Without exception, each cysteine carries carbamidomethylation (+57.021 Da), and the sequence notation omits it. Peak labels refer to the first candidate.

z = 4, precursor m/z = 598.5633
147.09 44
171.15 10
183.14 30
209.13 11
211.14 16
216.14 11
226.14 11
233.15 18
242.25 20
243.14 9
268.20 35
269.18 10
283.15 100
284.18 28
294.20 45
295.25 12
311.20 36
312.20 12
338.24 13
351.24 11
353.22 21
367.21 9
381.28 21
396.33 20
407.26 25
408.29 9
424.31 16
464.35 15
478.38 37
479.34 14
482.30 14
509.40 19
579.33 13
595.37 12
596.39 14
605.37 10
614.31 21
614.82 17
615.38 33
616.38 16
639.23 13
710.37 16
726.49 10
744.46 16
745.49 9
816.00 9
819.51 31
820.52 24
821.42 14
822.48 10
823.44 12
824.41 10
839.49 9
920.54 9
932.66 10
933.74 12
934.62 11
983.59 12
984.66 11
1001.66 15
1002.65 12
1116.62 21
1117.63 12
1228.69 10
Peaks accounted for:
| m/z | ion |
|---|---|
| 147.09 | y(1) |
| 294.20 | y(2) |
| 407.26 | y(3) |
| 478.38 | y(4) |
| 615.38 | y(5) |
| 744.46 | y(6) |
| 1001.66 | y(8) |
| 1116.62 | y(9) |
| 920.54 | y(16) 2+ |
| 311.20 | b(2) |
| 424.31 | b(3) |
| 819.51 | b(7) |
| 932.66 | b(8) |
| 283.15 | a(2) |
| 396.33 | a(3) |
| 408.29 | y(3) isotope |
| 479.34 | y(4) isotope |
| 616.38 | y(5) isotope |
| 1002.65 | y(8) isotope |
| 1117.63 | y(9) isotope |
Proposed sequence: YFIKPLGLTNQDEQEHALFK, probability 0.99
Mods: none; Precursor error: -1.2 ppm; Intensity explained: 45%; Cleavages seen: 13 of 19; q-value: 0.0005; Precursor neutral mass: 2390.224 Da

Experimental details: Digest: trypsin. Dissociation method: HCD. Expect fragment mass errors of up to 0.5 m/z.